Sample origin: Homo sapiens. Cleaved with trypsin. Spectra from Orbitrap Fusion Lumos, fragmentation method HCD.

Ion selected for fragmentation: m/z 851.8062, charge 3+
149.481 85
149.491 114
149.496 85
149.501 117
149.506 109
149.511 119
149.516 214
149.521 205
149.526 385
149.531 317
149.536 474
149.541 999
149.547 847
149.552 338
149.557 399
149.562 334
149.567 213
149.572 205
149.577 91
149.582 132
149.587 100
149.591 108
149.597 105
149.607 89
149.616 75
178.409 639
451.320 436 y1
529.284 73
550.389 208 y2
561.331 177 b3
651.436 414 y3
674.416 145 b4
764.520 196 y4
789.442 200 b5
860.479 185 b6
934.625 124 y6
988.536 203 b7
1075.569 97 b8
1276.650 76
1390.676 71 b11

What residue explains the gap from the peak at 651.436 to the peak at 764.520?
With a residue mass of 113.084, leucine or isoleucine (L/I) matches the gap of 113.084.

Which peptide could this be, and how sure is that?
[TMTpro]-NAALDAQSAEDQTGLLTVK[TMTpro] 0.99